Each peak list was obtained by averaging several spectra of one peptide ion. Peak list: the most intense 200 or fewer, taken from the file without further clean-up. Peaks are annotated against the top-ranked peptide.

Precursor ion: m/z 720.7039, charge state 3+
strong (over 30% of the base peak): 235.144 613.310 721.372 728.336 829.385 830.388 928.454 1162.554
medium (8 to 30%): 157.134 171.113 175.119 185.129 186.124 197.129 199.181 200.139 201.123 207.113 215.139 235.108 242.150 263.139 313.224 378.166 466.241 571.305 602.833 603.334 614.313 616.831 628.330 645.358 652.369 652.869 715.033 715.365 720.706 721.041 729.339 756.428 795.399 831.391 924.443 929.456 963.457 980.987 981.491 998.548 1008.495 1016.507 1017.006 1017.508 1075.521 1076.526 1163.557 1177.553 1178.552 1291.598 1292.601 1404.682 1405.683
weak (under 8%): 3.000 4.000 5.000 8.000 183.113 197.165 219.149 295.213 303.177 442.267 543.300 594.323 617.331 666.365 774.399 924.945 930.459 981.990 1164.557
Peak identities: 829.385 = y6 | 721.372 = p^3 M+2 | 928.454 = y7 | 613.310 = y4 | 830.388 = y6 M+1 | 728.336 = y5 | 1162.554 = y9 | 721.041 = p^3 M+1 | 929.456 = y7 M+1 | 720.706 = p^3 | 175.119 = y1 | 1075.521 = y8 | 1291.598 = y10 | 1163.557 = y9 M+1 | 1016.507 = y17^2 | 981.491 = y16^2 M+1 | 1017.006 = y17^2 M+1 | 614.313 = y4 M+1 | 1076.526 = y8 M+1 | 1292.601 = y10 M+1 | 980.987 = y16^2 | 1404.682 = y11 | 729.339 = y5 M+1 | 185.129 = int(AI) | 756.428 = b7 | 466.241 = y3 | 571.305 = b5 | 157.134 = int(AI-CO) | 200.139 = b2 | 313.224 = b3 | 1405.683 = y11 M+1 | 715.033 = p-NH3^3 | 831.391 = y6 M+2 | 998.548 = b9 | 795.399 = y13^2 | 186.124 = int(GK) | 628.330 = b6 | 1017.508 = y17^2 M+2 | 616.831 = b11^2 | 924.443 = y15^2 | 207.113 = int(SF-CO) | 235.108 = int(SF) | 715.365 = p-NH3^3 M+1 | 201.123 = int(VT) | 666.365 = b12^2 | 442.267 = b4 | 981.990 = y16^2 M+2 | 924.945 = y15^2 M+1 | 1164.557 = y9 M+2 | 930.459 = y7 M+2 | 183.113 = b2-NH3 | 543.300 = b10^2 | 774.399 = b14^2 | 617.331 = b11^2 M+1 | 303.177 = y2 | 295.213 = b3-H2O
First choice: KAIEEGKLESFVTDFYQR
Conf.: firm, 99%
Formula: C98H150N24O31
Calculated monoisotopic mass: 2159.0899 Da
Cleavages seen: 17 of 17
Organism: Escherichia coli

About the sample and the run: In terms of species, the sample is from Escherichia coli. Ions fragmented via HCD.